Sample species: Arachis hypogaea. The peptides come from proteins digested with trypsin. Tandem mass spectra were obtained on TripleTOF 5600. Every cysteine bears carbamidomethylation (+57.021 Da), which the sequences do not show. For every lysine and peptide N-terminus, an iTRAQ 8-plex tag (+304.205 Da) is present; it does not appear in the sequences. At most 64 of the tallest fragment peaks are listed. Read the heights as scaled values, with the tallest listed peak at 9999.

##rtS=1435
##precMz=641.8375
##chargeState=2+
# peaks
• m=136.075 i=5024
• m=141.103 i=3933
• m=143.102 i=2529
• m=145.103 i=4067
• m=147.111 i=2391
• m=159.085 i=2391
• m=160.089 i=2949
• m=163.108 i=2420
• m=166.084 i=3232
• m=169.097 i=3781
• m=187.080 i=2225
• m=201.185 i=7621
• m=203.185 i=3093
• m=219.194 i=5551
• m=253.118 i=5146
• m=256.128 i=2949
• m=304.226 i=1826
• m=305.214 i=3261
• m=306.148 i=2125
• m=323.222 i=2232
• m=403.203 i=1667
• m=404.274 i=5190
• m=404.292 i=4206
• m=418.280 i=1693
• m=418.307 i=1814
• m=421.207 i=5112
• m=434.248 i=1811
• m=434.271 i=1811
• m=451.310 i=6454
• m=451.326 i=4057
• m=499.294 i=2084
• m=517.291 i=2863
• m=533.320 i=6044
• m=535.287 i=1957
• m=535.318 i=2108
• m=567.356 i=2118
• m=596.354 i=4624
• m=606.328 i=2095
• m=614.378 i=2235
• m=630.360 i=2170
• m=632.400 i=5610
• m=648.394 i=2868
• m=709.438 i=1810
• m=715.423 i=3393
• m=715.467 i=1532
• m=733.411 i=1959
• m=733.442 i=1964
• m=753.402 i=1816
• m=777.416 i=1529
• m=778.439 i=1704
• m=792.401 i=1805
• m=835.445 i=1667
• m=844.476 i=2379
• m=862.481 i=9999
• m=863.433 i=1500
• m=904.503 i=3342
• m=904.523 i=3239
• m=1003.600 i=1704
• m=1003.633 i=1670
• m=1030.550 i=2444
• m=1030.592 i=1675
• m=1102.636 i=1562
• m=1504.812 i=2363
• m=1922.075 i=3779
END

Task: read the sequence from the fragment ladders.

The precursor's neutral mass is 1281.660 Da, given m/z 641.8375 and charge 2+.

y ladder as read from the C-terminus, with water plus a proton (19.018) as the base:
y1 166.084: +147.066 = F
y2 253.118: +87.034 = S
y4 421.207: +168.089 = a gap that fits A + P (order open)
MH+ minus the last y ion: 861.46 = a gap of unknown composition

Stepping through the b ions from the N-terminus, beginning from a proton (1.007):
b1 404.274: +403.267 = V with the terminal +304.21
b2 533.320: +129.046 = E
b3 632.400: +99.080 = V
b4 733.442: +101.042 = T
b5 862.481: +129.039 = E

So far the sequence reads VEVTE<gap 168.089>SF, with masses in place of the unread parts.

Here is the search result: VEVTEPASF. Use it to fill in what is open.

The gap of 168.089 is PA, calculated 168.090.
Whole peptide: calculated 1281.676 Da, measured 1281.660.

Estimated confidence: 0.99
What each peak is:
- b5+, 862.481
- b2+, 533.320
- b3+, 632.400
- b1+, 404.274
- y2+, 253.118
- y4+, 421.207
- b4-H2O+, 715.423
- tag ion, 305.214
- y1+, 166.084
- PAS internal, 256.128
- b5-H2O+, 844.476
- b3-H2O+, 614.378
- y3-H2O+, 306.148
- b4+, 733.442
- b7+, 1030.592
- y4-H2O+, 403.203